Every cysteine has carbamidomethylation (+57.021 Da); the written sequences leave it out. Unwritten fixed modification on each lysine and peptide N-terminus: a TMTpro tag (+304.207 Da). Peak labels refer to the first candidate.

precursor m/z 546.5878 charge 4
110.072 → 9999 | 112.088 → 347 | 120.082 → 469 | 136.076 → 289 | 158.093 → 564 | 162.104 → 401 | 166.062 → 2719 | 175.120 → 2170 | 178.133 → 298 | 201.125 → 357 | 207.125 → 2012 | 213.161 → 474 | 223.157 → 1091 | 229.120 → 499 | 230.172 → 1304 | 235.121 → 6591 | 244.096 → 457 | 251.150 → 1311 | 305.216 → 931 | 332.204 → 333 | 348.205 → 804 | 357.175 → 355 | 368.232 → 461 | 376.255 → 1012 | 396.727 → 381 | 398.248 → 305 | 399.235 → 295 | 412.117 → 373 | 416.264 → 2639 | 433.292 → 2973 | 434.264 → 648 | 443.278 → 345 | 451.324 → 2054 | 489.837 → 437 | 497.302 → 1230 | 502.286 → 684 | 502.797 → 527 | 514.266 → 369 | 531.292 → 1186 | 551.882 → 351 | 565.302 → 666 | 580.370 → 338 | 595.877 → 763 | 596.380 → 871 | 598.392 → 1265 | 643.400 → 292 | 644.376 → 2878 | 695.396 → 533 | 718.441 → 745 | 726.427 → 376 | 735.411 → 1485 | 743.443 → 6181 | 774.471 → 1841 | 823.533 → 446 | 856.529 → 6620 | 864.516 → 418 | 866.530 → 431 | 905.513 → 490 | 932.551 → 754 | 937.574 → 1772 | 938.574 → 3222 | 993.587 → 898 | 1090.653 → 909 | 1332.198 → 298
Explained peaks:
- y1, 175.120
- y3, 416.264
- y4, 531.292
- y5, 644.376
- y6, 743.443
- y7, 856.529
- y8, 993.587
- y8(2+), 497.302
- y9, 1090.653
- b1, 376.255
- b3(2+), 433.292
- b4(2+), 489.837
- b6(2+), 595.877
- b7(3+), 443.278
- y1-17, 158.093
- y3-17, 399.235
- y4-17, 514.266
- y6-17, 726.427
- internal-LD-28, 201.125
- internal-PH-28, 207.125
- internal-LV, 213.161
- internal-HL-28, 223.157
- internal-LD, 229.120
- internal-PH, 235.121
- internal-DQ, 244.096
- internal-HL, 251.150
- internal-PHL, 348.205
- internal-GKLD, 718.441
- immonium H, 110.072
- immonium R-17, 112.088
- whole tag, 305.216
- b6(2+) M+1, 596.380
Peptide: AGKLDPHLVLDQLR, 99%
Modified residues: only the fixed ones
Elemental formula: C86[13C]14H169N23[15N]4O26
Calculated monoisotopic mass: 2182.3083 Da
Precursor mass error: +6.3 ppm
Intensity explained: 69%
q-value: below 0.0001
Measured neutral mass: 2182.322 Da
Order taken from the database: G2-K3, Q12-L13

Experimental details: The biological material was derived from Mus musculus. Recorded for this sample: material: medial prefrontal cortex. The digestion used trypsin. The mass spectrometer used for acquisition was Orbitrap Fusion Lumos.